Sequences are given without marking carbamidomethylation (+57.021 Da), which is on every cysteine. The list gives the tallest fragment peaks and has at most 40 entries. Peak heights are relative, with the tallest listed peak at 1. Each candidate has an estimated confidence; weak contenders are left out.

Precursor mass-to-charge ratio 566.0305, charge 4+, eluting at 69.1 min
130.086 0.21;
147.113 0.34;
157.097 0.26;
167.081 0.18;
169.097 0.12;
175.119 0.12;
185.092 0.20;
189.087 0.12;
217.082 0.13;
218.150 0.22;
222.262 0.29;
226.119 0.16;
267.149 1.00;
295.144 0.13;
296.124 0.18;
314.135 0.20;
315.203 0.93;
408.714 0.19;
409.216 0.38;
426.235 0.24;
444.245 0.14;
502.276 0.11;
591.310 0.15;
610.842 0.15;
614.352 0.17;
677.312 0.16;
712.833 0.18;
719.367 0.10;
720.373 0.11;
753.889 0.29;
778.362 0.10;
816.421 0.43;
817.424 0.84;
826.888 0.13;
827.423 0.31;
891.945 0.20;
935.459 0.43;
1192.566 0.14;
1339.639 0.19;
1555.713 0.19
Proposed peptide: FFPSEFGNDVDRVHAVEPAK - 0.99
Modified residues: none
Chemical formula: C103H149N27O31
Precursor mass error: +0.7 ppm
Matched intensity: 61%
Bond coverage: 11 of 19
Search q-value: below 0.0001
Source protein: Isoflavone reductase isogeny (KK1_019201, A0A151TC16)
Observed mass: 2260.093 Da
Fragment matches: y1 (147.11); y2 (218.15); y3 (315.20); y4 (444.25); y6 (614.35); y11++ (610.84); y14++ (753.89); y15++ (827.42); y16++ (891.95); y17++ (935.46); b2 (295.14); y1-NH3 (130.09); y4-H2O (426.24); a2 (267.15); PS-CO internal (157.10); PS-H2O internal (167.08); PA internal (169.10); PS internal (185.09); SE-CO internal (189.09); SE internal (217.08); PSE-H2O internal (296.12); PSE internal (314.14)

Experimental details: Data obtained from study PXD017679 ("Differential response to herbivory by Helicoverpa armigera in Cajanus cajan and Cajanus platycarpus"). Species of origin: Cajanus cajan. Sample conditions: material: leaf. Enzyme: trypsin. These spectra were measured on Q Exactive HF.